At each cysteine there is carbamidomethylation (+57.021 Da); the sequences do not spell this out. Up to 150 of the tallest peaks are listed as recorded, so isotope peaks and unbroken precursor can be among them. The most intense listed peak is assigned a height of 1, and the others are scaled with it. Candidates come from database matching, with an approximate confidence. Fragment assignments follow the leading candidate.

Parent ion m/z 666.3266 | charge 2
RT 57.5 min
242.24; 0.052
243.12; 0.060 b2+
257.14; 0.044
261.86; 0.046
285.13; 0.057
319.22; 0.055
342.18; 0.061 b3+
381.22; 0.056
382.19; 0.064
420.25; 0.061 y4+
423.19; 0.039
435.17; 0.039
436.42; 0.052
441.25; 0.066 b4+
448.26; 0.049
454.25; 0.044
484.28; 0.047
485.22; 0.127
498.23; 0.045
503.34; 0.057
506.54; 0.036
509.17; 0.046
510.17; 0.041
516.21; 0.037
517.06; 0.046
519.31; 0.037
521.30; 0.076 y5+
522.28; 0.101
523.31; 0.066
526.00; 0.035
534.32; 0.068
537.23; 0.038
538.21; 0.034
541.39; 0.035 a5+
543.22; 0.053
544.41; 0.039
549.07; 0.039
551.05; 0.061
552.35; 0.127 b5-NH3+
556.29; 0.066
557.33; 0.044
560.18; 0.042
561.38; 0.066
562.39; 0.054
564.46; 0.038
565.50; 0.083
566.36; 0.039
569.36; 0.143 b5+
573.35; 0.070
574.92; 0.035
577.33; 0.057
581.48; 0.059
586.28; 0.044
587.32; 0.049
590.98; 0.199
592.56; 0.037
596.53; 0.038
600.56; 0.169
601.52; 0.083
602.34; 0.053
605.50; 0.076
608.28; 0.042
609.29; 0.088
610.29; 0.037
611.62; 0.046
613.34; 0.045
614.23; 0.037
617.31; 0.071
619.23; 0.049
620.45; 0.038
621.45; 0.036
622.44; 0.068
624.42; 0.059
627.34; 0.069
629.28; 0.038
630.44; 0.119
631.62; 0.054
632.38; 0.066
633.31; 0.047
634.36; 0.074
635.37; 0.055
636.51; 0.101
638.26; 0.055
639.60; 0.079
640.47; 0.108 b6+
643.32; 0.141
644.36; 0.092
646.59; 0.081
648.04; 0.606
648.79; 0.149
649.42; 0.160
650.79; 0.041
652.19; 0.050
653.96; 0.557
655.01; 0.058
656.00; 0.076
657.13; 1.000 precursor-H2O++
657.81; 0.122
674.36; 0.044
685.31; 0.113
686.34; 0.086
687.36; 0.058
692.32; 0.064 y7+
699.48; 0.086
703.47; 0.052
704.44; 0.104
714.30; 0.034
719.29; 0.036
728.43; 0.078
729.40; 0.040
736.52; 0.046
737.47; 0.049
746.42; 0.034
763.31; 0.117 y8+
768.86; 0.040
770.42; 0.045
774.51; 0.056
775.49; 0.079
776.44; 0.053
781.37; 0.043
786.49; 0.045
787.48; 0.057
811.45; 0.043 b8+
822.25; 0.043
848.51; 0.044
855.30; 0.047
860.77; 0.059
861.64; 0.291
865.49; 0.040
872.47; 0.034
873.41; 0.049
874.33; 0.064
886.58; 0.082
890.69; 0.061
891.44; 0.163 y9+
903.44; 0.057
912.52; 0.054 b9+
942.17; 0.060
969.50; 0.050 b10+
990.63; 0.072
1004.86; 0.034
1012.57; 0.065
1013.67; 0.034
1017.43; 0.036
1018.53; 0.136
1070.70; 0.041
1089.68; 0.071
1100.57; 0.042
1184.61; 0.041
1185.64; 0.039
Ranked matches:
  ELVVQAGNTGTQD, probability 99%
PTMs: none
Formula: C54H90N16O23
Monoisotopic mass: 1330.6365 Da
Precursor error: +1.6 ppm
Backbone bonds with an ion: 8 of 12
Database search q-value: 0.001
Protein match: Flagellin (hag, P02968)
Termini: one end was not made by the enzyme
Residues the ladder does not order: E1-L2, G7-N8, T11-D13

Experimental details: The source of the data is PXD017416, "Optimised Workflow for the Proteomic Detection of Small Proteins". This one is from Bacillus subtilis subsp. subtilis str. 168. Sample conditions: strain: 168 trp+; material: cells; extract: trypsin digest; method: LTQ Orbitrap Elite, CID. Protein cleavage by trypsin. The method of fragmentation was CID. Low-resolution MS/MS; allow 0.5 m/z on fragment masses.